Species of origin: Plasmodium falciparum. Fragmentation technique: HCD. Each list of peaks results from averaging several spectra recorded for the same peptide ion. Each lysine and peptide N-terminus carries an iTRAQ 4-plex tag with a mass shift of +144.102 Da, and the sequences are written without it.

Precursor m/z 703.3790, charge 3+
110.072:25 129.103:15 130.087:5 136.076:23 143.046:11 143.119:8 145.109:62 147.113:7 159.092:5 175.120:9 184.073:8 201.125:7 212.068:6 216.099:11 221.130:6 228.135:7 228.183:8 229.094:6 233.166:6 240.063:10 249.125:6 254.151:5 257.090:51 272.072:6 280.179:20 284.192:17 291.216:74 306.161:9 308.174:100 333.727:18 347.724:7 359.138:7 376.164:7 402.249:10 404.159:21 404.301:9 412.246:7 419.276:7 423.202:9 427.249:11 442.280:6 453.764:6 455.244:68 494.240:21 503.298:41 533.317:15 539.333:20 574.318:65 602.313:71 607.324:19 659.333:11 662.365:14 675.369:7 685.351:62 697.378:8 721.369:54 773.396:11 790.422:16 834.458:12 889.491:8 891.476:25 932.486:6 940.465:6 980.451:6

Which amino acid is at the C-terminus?
Lysine, symbol K.

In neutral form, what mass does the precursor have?
Result 2107.115 Da; calc: (m/z − 1.00728) × 3.

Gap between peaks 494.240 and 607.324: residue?
gap=113.084; residue=leucine or isoleucine (L/I); residue mass=113.084

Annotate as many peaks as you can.
308.174	b(1)
291.216	y(1)
145.109	tag ion
721.369	b(5)
891.476	b(7)
136.076	immonium Y
494.240	b(3)
280.179	a(1)
607.324	b(4)
790.422	y(5)
533.317	y(3)
662.365	y(4)
834.458	b(6)
773.396	y(5)-NH3
402.249	y(2)-NH3
423.202	b(2)
889.491	y(6)
697.378	precursor-H2O(3+)
419.276	y(2)

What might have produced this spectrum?
YDALNIGITNVQENQK
Estimated probability: 99%
Alternative assignments: none

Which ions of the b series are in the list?
b1, b2, b3, b4, b5, b6 and b7.

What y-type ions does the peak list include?
y1, y2, y3, y4, y5 and y6.

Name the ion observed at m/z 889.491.
The peak at m/z 889.491 belongs to y(6), i.e. the last 6 residues (VQENQK), charge 1+.